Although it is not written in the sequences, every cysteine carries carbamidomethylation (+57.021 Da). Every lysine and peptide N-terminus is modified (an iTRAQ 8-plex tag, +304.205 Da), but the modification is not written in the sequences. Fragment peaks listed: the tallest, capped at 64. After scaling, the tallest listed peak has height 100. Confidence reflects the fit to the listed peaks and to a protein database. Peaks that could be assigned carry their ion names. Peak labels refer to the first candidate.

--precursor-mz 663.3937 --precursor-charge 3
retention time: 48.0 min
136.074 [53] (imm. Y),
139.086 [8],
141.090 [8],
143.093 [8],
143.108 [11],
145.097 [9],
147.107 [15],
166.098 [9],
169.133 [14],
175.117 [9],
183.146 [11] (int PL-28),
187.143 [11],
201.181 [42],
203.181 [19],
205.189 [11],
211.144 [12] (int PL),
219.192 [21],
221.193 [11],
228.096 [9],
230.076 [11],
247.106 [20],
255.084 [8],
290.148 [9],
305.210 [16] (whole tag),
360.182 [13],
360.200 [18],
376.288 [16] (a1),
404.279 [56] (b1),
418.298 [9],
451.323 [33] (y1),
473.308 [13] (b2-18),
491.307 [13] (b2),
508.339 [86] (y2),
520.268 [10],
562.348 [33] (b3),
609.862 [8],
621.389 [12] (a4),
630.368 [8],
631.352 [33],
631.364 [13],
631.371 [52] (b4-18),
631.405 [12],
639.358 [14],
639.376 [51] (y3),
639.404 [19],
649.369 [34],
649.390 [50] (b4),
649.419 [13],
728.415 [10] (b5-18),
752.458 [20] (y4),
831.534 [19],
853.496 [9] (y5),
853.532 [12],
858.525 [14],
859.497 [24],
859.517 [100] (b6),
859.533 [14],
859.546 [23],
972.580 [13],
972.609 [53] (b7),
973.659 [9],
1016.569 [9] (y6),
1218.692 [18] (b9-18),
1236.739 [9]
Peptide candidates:
1. VSASPLLYTLMGK (confident, 99%)
Chemical formula: C77[13C]14H154N20[15N]2O24S; Calculated mass: 1987.1637 Da; Explained intensity: 55%; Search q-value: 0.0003; Precursor neutral mass: 1987.159 Da; Order not fixed by the main ion series: P5-L6

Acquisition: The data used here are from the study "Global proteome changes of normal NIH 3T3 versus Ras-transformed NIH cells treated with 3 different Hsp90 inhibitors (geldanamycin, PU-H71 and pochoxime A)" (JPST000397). Material from Mus musculus was analysed. Experimental condition: material: cultured fibroblast cells; time: 24 h treatment; medium: DMEM with 10% fetal bovine serum; mixed in run: normal NIH-3T3 and Ras-transformed NIH-3T3 cells treated with vehicle (DMSO), geldanamycin, PU-H71 or pochoxime A. Protease used: trypsin. The data come from TripleTOF 5600.